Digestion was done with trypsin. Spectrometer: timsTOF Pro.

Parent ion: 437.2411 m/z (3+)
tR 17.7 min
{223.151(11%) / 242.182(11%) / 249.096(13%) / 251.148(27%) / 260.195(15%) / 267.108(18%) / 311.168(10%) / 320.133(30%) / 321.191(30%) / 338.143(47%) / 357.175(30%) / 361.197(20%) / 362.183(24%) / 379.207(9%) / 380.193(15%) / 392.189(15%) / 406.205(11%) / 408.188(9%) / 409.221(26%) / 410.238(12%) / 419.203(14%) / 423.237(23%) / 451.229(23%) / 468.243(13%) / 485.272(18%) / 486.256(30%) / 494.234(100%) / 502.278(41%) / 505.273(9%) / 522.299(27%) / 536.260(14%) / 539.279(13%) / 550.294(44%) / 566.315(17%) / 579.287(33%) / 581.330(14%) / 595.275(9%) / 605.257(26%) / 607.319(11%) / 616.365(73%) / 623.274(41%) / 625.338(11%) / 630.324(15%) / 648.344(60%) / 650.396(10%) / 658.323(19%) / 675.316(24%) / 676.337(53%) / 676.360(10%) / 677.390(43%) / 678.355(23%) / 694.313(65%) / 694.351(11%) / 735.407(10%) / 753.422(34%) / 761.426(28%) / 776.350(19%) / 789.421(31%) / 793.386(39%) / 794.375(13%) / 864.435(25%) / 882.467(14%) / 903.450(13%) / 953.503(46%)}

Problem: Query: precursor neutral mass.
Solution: By the relation M = (m/z − 1.00728) × 3, M is 1308.701 Da.

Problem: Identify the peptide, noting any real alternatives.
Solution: EKVAEHLQDLK - 98%

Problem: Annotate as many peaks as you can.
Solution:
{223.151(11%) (unassigned) / 242.182(11%) (unassigned) / 249.096(13%) (unassigned) / 251.148(27%) (unassigned) / 260.195(15%) (y2) / 267.108(18%) (unassigned) / 311.168(10%) (unassigned) / 320.133(30%) (AEH-H2O internal) / 321.191(30%) (unassigned) / 338.143(47%) (AEH internal) / 357.175(30%) (LQD internal) / 361.197(20%) (unassigned) / 362.183(24%) (EHL-H2O internal) / 379.207(9%) (HLQ internal) / 380.193(15%) (EHL internal) / 392.189(15%) (unassigned) / 406.205(11%) (unassigned) / 408.188(9%) (unassigned) / 409.221(26%) (unassigned) / 410.238(12%) (b4-H2O) / 419.203(14%) (unassigned) / 423.237(23%) (unassigned) / 451.229(23%) (AEHL internal) / 468.243(13%) (unassigned) / 485.272(18%) (y4-H2O) / 486.256(30%) (y4-NH3) / 494.234(100%) (HLQD internal) / 502.278(41%) (unassigned) / 505.273(9%) (unassigned) / 522.299(27%) (unassigned) / 536.260(14%) (unassigned) / 539.279(13%) (b5-H2O) / 550.294(44%) (unassigned) / 566.315(17%) (unassigned) / 579.287(33%) (unassigned) / 581.330(14%) (unassigned) / 595.275(9%) (unassigned) / 605.257(26%) (unassigned) / 607.319(11%) (unassigned) / 616.365(73%) (y5) / 623.274(41%) (unassigned) / 625.338(11%) (unassigned) / 630.324(15%) (unassigned) / 648.344(60%) (unassigned) / 650.396(10%) (unassigned) / 658.323(19%) (unassigned) / 675.316(24%) (unassigned) / 676.337(53%) (b6-H2O) / 676.360(10%) (unassigned) / 677.390(43%) (unassigned) / 678.355(23%) (unassigned) / 694.313(65%) (unassigned) / 694.351(11%) (b6) / 735.407(10%) (y6-H2O) / 753.422(34%) (y6) / 761.426(28%) (unassigned) / 776.350(19%) (unassigned) / 789.421(31%) (b7-H2O) / 793.386(39%) (unassigned) / 794.375(13%) (unassigned) / 864.435(25%) (unassigned) / 882.467(14%) (y7) / 903.450(13%) (unassigned) / 953.503(46%) (y8)}

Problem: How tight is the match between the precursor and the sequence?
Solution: Since the calculated m/z is 437.2419, the error works out to -1.7 ppm.

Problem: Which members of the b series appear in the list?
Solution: b6.

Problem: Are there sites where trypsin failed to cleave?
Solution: Yes; the enzyme missed 1, after K2.

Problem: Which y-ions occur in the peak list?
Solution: y2, y5, y6, y7 and y8.